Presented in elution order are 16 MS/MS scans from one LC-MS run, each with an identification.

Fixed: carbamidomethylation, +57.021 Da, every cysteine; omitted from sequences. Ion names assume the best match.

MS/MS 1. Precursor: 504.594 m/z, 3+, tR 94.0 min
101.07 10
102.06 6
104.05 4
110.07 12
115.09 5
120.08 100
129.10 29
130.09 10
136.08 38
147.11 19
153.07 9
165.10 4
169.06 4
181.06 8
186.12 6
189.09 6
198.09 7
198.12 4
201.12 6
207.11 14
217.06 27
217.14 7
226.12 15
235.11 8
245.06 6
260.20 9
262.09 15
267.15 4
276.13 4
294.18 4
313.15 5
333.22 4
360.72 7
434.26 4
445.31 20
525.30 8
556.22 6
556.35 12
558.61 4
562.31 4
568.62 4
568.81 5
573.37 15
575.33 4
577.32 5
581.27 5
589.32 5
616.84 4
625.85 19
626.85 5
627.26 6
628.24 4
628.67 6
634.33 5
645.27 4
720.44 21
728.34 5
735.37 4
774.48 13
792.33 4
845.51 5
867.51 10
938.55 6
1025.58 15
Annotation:
immonium Q 101.07
immonium M 104.05
immonium F 120.08
y1-H2O 129.10
y1-NH3 130.09
y1 147.11
GK internal 186.12
b2-CH4SO 198.09
PQ-CO internal 198.12
PQ internal 226.12
b2-NH3 245.06
y2 260.20
b2 262.09
FQ internal 276.13
PQS internal 313.15
y6++ 360.72
y7++ 434.26
y4 445.31
b5-H2O 556.22
y5-NH3 556.35
y10-NH3++ 568.81
y5 573.37
y10++ 577.32
b6-CH4SO 581.27
y11-H2O++ 616.84
y11++ 625.85
b6-H2O 627.26
b6-NH3 628.24
b6 645.27
y6 720.44
b7-CH4SO 728.34
b7 792.33
y7 867.51
y8 938.55
y9 1025.58
Best match: M(+15.99)NPQSAFFQGKLK (near certain)
Matched intensity: 64%
Neutral mass: 1510.760 Da

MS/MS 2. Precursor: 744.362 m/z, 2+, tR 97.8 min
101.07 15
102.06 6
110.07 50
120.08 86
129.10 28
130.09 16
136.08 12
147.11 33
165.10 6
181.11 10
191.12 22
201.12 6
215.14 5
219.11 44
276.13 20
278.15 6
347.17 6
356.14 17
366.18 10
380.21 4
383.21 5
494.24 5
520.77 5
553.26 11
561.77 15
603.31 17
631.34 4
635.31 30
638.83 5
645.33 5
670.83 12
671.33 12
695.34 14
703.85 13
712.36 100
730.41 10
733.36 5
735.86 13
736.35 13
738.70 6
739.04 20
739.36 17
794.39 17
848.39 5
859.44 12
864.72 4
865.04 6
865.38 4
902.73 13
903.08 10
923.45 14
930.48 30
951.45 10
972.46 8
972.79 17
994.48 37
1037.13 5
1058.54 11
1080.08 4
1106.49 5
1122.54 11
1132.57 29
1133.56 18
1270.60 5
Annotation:
immonium Q 101.07
immonium E 102.06
immonium F 120.08
y1-H2O 129.10
y1-NH3 130.09
y1 147.11
a2 191.12
b2 219.11
y2 278.15
AFQ internal 347.17
b3 366.18
b4 494.24
y9-NH3++ 553.26
y9++ 561.77
y10-CH4SO++ 603.31
y10++ 635.31
y11-CH4SO++ 638.83
y11++ 670.83
y11++ M+1 671.33
y5 695.34
prec-CH4SO++ 712.36
y6-CH4SO 730.41
prec-NH3++ 735.86
y6 794.39
y7 923.45
y8-CH4SO 930.48
y8 994.48
y9-CH4SO 1058.54
y9 1122.54
Best match: FAFQAEVNRM(+15.99)MK (very likely) / FAFQAEVNRMM(+15.99)K (long shot)
The fragments leave the site open.
Matched intensity: 62%
Neutral mass: 1486.709 Da

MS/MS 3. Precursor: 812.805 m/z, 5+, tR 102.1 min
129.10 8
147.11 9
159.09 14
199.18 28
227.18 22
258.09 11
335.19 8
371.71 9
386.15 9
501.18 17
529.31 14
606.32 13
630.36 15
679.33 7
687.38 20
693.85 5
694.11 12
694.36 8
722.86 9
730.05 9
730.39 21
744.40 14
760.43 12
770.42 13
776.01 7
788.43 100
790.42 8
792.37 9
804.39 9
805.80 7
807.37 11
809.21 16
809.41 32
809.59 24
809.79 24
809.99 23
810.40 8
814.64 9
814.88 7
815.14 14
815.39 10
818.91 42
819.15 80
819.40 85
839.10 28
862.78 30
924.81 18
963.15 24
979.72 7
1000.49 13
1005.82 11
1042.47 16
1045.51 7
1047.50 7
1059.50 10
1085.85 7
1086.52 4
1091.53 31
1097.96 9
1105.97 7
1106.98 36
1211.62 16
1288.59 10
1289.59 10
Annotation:
y1-H2O 129.10
y1 147.11
immonium W 159.09
PC internal 258.09
b7-H2O++ 335.19
PCQ internal 386.15
PCQD internal 501.18
b5 529.31
y11++ 606.32
b6 630.36
b7 687.38
y13++ 730.39
a8 760.43
b8-H2O 770.42
b8 788.43
prec-H2O^5 809.21
prec-NH3^5 809.41
y22+++ 839.10
y23+++ 862.78
y24+++ 924.81
y25+++ 963.15
y26+++ 1005.82
b10 1045.51
b28+++ 1059.50
y28+++ 1091.53
y11 1211.62
b12 1288.59
b12 M+1 1289.59
Best match: RATTVTGTPCQDWAAQEPHRHSIFTPETNPRAGLEK (very likely)
Matched intensity: 47%
Neutral mass: 4058.989 Da

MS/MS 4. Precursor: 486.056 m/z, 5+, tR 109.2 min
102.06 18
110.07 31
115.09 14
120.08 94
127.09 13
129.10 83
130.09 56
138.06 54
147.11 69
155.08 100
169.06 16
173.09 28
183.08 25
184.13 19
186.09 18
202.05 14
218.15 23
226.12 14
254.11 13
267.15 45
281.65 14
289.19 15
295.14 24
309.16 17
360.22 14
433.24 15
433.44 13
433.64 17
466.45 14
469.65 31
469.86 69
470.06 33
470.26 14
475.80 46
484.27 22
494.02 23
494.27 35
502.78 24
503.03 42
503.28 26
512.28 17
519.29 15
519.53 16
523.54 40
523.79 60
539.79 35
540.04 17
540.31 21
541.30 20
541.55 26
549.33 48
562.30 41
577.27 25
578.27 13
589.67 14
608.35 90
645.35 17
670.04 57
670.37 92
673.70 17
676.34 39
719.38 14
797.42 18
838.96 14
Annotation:
a1 102.06
immonium H 110.07
immonium F 120.08
y1-H2O 129.10
y1-NH3 130.09
y1 147.11
a2 173.09
b2-H2O 183.08
y2 218.15
b3-H2O 254.11
y3 289.19
y4 360.22
y9++ 475.80
y14+++ 540.31
y10++ 549.33
y16+++ 608.35
y18+++ 670.04
y18+++ M+1 670.37
Best match: EAAM(+15.99)GQGFDRHLFALRHLAAAK (very likely)
Matched intensity: 41%
Neutral mass: 2425.244 Da

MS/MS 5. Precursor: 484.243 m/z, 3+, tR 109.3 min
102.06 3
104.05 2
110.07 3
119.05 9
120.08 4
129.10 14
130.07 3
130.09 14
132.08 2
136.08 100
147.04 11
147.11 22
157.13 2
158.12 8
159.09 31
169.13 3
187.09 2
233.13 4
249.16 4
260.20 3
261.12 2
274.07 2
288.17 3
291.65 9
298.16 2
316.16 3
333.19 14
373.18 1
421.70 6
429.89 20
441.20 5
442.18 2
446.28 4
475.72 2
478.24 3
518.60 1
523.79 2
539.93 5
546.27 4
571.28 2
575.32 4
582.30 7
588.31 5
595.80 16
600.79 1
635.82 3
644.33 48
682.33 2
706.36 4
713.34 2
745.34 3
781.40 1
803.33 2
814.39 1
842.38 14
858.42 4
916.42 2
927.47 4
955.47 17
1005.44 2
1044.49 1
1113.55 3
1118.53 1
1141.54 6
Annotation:
immonium E 102.06
immonium M 104.05
y1-H2O 129.10
y1-NH3 130.09
immonium Y 136.08
y1 147.11
immonium W 159.09
a2 233.13
b2 261.12
y2-NH3 316.16
y2 333.19
b6++ 373.18
y10+++ 429.89
y3 446.28
prec-H2O+++ 478.24
y8++ 546.27
y4 575.32
PVRND internal 582.30
y9++ 595.80
y10-NH3++ 635.82
y10++ 644.33
y5 706.36
PVRNDM internal 713.34
b9 1118.53
Best match: YPVRNDMELWK (near certain)
Matched intensity: 67%
Neutral mass: 1449.707 Da

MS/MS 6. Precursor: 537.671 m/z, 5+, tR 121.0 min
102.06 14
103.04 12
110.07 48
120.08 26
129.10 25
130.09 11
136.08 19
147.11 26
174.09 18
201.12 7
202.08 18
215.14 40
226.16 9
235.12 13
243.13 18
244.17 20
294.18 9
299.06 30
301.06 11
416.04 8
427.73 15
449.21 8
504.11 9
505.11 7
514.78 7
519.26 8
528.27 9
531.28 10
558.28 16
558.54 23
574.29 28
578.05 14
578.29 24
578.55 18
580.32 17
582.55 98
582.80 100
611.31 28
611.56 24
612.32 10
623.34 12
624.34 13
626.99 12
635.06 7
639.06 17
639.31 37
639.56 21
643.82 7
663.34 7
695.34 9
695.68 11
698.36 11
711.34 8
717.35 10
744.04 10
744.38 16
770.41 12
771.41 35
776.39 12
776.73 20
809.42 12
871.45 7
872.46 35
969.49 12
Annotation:
immonium E 102.06
immonium H 110.07
immonium F 120.08
y1-H2O 129.10
y1-NH3 130.09
immonium Y 136.08
y1 147.11
a2 215.14
y2-H2O 226.16
y4-H2O++ 235.12
b2 243.13
y2 244.17
DPHV internal 449.21
y5 574.29
y15+++ 626.99
y17+++ 698.36
y6 711.34
y18+++ 744.04
y18+++ M+1 744.38
b19+++ 776.39
b19+++ M+1 776.73
Best match: LEDPHVDIIRRGDFFYHSENPK (very likely)
Matched intensity: 33%
Neutral mass: 2683.319 Da

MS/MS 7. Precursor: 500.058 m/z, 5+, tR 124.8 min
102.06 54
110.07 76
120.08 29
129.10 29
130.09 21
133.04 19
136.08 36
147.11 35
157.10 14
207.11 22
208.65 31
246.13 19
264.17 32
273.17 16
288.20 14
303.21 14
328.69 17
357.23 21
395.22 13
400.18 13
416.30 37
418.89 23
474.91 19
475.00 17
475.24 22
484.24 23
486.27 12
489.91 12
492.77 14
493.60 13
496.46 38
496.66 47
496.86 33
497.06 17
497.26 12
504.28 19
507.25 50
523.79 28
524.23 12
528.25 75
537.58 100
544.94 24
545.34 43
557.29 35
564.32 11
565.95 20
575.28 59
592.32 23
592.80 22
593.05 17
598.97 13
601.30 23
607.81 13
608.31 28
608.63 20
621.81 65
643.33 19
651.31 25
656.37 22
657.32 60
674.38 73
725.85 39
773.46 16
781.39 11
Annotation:
immonium E 102.06
immonium H 110.07
y1-H2O 129.10
y1-NH3 130.09
immonium C(cam) 133.04
y1 147.11
y3++ 208.65
y4-H2O++ 264.17
y4++ 273.17
y2 303.21
y5-H2O++ 328.69
b3 357.23
y9+++ 395.22
y3 416.30
y10+++ 418.89
b12+++ 484.24
b4 486.27
b8++ 492.77
prec-H2O^5 496.46
prec-NH3^5 496.66
prec-NH3^5 M+1 496.86
prec-NH3^5 M+2 497.06
prec-NH3^5 M+3 497.26
y8++ 523.79
b13+++ 537.58
y4 545.34
b9++ 557.29
b14+++ 575.28
y9++ 592.32
b5 601.30
b10++ 621.81
b16+++ 651.31
y5-H2O 656.37
b11++ 657.32
y5 674.38
b12++ 725.85
y6 773.46
Best match: RSIEDRVQEEAHCLVEELRK (near certain)
Matched intensity: 68%
Neutral mass: 2495.254 Da

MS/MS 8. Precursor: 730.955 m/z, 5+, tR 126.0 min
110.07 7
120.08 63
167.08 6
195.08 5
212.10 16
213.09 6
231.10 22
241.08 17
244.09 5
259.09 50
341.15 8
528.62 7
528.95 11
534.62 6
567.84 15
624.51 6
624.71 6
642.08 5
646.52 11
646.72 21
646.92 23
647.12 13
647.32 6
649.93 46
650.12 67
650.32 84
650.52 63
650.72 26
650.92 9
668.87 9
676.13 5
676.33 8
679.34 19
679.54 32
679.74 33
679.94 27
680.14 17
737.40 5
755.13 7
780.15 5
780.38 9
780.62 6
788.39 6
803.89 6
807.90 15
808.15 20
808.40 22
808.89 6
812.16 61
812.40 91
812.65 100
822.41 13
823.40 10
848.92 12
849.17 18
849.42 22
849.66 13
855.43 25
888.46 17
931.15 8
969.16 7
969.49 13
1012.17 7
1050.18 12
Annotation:
immonium H 110.07
immonium F 120.08
a2 231.10
b2-H2O 241.08
b2 259.09
PNE internal 341.15
y13+++ 534.62
y9++ 567.84
y27^5 649.93
y27^5 M+1 650.12
y27^5 M+2 650.32
y27^5 M+3 650.52
y11++ 668.87
y28^5 679.34
y28^5 M+1 679.54
y28^5 M+2 679.74
y28^5 M+3 679.94
y12++ 737.40
y20+++ 822.41
y21+++ 855.43
y22+++ 888.46
y23+++ 931.15
y24+++ 969.16
y24+++ M+1 969.49
y25+++ 1012.17
y26+++ 1050.18
Best match: EEFPNENQVVFARVDCDQHSDIAQRYRISK (very likely)
Matched intensity: 51%
Neutral mass: 3649.739 Da

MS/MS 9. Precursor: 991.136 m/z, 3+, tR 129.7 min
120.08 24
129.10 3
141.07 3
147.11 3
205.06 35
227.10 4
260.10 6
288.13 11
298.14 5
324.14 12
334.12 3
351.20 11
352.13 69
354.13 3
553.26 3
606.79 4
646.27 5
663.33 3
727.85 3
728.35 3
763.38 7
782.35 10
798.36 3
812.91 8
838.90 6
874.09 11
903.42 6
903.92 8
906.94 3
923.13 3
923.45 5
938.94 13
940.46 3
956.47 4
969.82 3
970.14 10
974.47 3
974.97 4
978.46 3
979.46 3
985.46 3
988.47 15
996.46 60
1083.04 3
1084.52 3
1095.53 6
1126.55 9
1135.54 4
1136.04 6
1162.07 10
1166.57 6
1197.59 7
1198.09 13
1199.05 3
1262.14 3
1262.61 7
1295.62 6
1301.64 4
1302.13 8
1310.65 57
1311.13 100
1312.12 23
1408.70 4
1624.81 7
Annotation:
immonium F 120.08
y1-H2O 129.10
b2-CH4SO 141.07
y1 147.11
b2 205.06
PE internal 227.10
b3-CH4SO 288.13
PEA internal 298.14
a3 324.14
b3-H2O 334.12
y3 351.20
b3 352.13
y5 553.26
b14++ 782.35
y8 798.36
b15++ 838.90
y25+++ 874.09
b16++ 903.42
b16++ M+1 903.92
b17++ 938.94
y10-H2O 978.46
y10-H2O M+1 979.46
prec-NH3+++ 985.46
b18++ 988.47
y10 996.46
y20++ 1083.04
y11 1095.53
y21++ 1126.55
y22++ 1162.07
y12 1166.57
y23++ 1197.59
y23++ M+1 1198.09
y13 1295.62
y25-NH3++ 1302.13
y25++ 1310.65
y14 1408.70
Best match: M(+15.99)GFPEAASSFRTHQIEAVPTSSASDGFK (near certain)
Matched intensity: 66%
Neutral mass: 2970.386 Da

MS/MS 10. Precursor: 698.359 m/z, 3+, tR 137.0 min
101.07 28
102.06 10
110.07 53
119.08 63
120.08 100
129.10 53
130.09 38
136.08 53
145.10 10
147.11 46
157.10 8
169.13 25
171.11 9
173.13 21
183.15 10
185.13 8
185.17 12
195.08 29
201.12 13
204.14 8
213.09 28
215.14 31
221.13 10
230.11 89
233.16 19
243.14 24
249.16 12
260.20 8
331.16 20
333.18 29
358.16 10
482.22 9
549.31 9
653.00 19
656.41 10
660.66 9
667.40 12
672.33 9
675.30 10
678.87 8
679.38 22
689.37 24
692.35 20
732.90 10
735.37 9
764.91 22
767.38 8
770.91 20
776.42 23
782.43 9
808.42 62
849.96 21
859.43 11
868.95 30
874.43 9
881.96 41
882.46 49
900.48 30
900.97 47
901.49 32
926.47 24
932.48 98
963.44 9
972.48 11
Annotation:
immonium Q 101.07
immonium E 102.06
immonium H 110.07
immonium F 120.08
y1-H2O 129.10
y1-NH3 130.09
y1 147.11
LG internal 171.11
b2-NH3 213.09
b2 230.11
b3 331.16
y3 333.18
y6 656.41
y11++ 678.87
prec-H2O+++ 692.35
y13-CH4SO++ 732.90
y13++ 764.91
y14-CH4SO++ 776.42
y14++ 808.42
y15-CH4SO++ 849.96
y15++ 881.96
y15++ M+1 882.46
y16-CH4SO++ 900.48
y16-CH4SO++ M+1 900.97
y16++ 932.48
Best match: TQTFSGDFM(+15.99)HRLPLLGEK (very likely)
Matched intensity: 59%
Neutral mass: 2092.055 Da

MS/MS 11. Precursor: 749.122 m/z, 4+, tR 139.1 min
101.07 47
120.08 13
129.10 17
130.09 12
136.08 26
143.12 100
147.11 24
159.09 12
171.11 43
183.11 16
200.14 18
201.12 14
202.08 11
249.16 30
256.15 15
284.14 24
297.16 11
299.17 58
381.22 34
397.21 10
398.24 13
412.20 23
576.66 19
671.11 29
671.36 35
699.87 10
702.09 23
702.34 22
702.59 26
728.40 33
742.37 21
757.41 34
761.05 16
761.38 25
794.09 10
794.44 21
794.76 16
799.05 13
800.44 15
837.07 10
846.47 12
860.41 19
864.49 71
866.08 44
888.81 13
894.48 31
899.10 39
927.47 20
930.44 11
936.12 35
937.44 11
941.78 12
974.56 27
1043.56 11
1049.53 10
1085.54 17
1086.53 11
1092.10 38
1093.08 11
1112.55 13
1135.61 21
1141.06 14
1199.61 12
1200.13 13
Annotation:
immonium Q 101.07
y1-H2O 129.10
y1-NH3 130.09
immonium Y 136.08
a2 143.12
y1 147.11
immonium W 159.09
b2 171.11
b3 299.17
y3 397.21
b4 398.24
y19+++ 761.05
y19+++ M+1 761.38
y20+++ 799.05
y21+++ 837.07
y22+++ 866.08
y23+++ 899.10
y15++ 927.47
y24+++ 941.78
y8 1085.54
y18++ 1112.55
y19++ 1141.06
Best match: GIQVSNNGPCLGSRKPDQPYEWLSYK (very likely)
Matched intensity: 40%
Neutral mass: 2992.459 Da

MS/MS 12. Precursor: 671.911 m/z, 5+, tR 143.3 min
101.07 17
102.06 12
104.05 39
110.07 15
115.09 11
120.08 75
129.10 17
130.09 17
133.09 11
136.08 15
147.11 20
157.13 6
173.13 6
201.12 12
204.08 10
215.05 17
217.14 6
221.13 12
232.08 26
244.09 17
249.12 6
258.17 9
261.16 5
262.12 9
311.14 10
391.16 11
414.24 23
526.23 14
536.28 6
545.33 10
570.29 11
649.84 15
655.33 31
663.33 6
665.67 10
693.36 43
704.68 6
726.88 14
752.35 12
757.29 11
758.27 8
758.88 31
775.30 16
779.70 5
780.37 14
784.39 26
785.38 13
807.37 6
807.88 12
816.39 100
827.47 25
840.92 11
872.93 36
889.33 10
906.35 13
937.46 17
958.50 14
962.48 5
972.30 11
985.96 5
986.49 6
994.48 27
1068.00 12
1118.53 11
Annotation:
immonium Q 101.07
a1 102.06
immonium M 104.05
immonium H 110.07
immonium F 120.08
y1-H2O 129.10
y1-NH3 130.09
y1 147.11
CA-CO internal 204.08
TF-CO internal 221.13
CA internal 232.08
NE internal 244.09
TF internal 249.12
FN internal 262.12
b3-H2O 311.14
FNE internal 391.16
b5-H2O 526.23
y8++ 536.28
y10++ 649.84
y16+++ 663.33
y11++ 693.36
y12-CH4SO++ 726.88
b7-H2O 757.29
b7-NH3 758.27
y12++ 758.88
b7 775.30
y19+++ 779.70
y13-CH4SO++ 784.39
y13-NH3++ 807.88
y13++ 816.39
y14++ 872.93
b8-NH3 889.33
b8 906.35
y15++ 937.46
y16-CH4SO++ 962.48
y16-NH3++ 985.96
y16++ 994.48
y17++ 1068.00
y18++ 1118.53
Best match: EAQNTCAMLTTFNEIDMSNIQEM(+15.99)RARHK (near certain)
Matched intensity: 72%
Neutral mass: 3354.519 Da

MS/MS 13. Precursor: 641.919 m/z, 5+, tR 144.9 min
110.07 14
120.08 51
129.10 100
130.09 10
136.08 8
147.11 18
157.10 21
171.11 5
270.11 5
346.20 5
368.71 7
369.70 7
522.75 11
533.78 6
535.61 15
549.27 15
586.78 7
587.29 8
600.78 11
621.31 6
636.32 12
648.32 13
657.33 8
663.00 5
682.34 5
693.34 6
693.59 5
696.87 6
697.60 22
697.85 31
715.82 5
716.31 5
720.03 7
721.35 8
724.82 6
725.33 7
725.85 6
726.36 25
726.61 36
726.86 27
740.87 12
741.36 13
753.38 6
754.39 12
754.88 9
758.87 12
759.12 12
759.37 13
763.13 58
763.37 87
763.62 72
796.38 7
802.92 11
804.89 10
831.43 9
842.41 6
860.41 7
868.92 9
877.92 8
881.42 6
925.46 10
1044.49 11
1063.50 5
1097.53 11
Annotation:
immonium H 110.07
immonium F 120.08
a2 129.10
y1-NH3 130.09
immonium Y 136.08
y1 147.11
b2 157.10
y6++ 369.70
y9++ 549.27
y11++ 648.32
y18+++ 663.00
b13-NH3++ 726.86
y14++ 740.87
y14++ M+1 741.36
y15-NH3++ 796.38
y15++ 804.89
y16-NH3++ 860.41
y16++ 868.92
y17++ 925.46
y9 1097.53
Best match: GVFDCRTNVLGHLQQGGAPTPFDRNYGTK (very likely)
Matched intensity: 37%
Neutral mass: 3204.559 Da

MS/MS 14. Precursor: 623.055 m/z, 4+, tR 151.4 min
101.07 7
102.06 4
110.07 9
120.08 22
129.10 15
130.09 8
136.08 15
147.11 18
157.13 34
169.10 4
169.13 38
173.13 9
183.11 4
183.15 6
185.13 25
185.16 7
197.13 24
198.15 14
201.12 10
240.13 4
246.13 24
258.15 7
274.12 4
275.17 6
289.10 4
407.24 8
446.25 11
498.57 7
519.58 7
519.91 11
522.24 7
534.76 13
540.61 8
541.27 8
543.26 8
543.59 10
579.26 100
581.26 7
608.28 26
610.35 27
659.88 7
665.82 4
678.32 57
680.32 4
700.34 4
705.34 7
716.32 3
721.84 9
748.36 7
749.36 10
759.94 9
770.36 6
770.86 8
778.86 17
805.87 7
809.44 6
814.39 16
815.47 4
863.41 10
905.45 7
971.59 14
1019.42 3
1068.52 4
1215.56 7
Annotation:
immonium Q 101.07
immonium E 102.06
immonium F 120.08
y1-H2O 129.10
y1-NH3 130.09
immonium Y 136.08
y1 147.11
a2 157.13
AP internal 169.10
PV-CO internal 169.13
b2 185.13
PV internal 197.13
y2-NH3 258.15
y2 275.17
CQ internal 289.10
b7-H2O++ 407.24
y4 522.24
y5 579.26
y6 678.32
b11++ 700.34
y7 749.36
y8 863.41
Best match: IAPVFFREEYM(+15.99)LNNAVGSCQK (very likely)
Matched intensity: 53%
Neutral mass: 2488.191 Da

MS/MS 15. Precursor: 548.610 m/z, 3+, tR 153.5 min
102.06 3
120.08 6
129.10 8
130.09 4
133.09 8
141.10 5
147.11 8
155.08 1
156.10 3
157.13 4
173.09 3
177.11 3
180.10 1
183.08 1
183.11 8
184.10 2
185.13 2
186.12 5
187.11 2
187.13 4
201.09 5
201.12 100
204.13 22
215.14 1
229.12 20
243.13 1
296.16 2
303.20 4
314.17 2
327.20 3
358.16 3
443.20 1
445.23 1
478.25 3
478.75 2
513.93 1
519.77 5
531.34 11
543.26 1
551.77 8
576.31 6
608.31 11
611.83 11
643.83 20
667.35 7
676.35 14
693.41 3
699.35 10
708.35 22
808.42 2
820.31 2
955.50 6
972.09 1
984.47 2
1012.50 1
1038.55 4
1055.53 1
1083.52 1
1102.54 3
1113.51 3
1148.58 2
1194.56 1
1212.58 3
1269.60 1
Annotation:
immonium E 102.06
immonium F 120.08
y1-H2O 129.10
y1-NH3 130.09
y1 147.11
AL-CO internal 157.13
EA-CO internal 173.09
EA-H2O internal 183.08
AL internal 185.13
y2-H2O 186.12
y2-NH3 187.11
EA internal 201.09
a2 201.12
y2 204.13
LE-CO internal 215.14
b2 229.12
LE internal 243.13
LEA-H2O internal 296.16
y3 303.20
LEA internal 314.17
b3 358.16
y8++ 478.25
y9-CH4SO++ 519.77
y9-NH3++ 543.26
y9++ 551.77
y10-CH4SO++ 576.31
y10++ 608.31
y11-CH4SO++ 611.83
y11++ 643.83
y12-CH4SO++ 676.35
y6 693.41
y12-H2O++ 699.35
y12++ 708.35
y8 955.50
y9 1102.54
Best match: DLEALM(+15.99)FDRSFVGK (near certain)
Matched intensity: 79%
Neutral mass: 1642.808 Da

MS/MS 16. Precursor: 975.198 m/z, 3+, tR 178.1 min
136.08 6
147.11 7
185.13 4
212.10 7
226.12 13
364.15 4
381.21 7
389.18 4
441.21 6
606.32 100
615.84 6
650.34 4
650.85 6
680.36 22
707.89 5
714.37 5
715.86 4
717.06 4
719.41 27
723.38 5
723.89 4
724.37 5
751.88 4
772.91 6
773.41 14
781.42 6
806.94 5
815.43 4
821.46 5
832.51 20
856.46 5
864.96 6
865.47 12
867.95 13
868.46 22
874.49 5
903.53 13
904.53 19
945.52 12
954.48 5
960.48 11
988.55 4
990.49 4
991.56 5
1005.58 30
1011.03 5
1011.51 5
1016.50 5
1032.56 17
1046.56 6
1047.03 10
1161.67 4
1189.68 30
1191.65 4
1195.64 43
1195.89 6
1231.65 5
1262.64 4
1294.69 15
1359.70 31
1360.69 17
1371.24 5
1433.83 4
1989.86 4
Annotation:
immonium Y 136.08
y1 147.11
b2 185.13
PN internal 212.10
PQ internal 226.12
YEA internal 364.15
y3 381.21
PQY internal 389.18
PGASQ internal 441.21
y5 606.32
b15++ 707.89
y6 719.41
b17-NH3++ 806.94
b17++ 815.43
y7 832.51
b18-NH3++ 856.46
b18++ 864.96
b18++ M+1 865.47
y16++ 867.95
y16++ M+1 868.46
y8 903.53
b9 904.53
b10-NH3 988.55
b10 1005.58
b20++ 1011.03
y9 1032.56
b21++ 1046.56
b12 1189.68
y10 1195.64
y11 1294.69
Best match: LAPNPRLAATPSPGASQVYEALLPQYAK (near certain)
Matched intensity: 65%
Neutral mass: 2922.572 Da

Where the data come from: The sample is from Homo sapiens. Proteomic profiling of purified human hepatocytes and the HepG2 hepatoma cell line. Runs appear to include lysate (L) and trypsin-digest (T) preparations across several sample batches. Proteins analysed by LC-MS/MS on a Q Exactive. Conditions of this sample: method: Q Exactive, LC-MS/MS. Proteolytic enzyme: trypsin. Fragmentation method: HCD.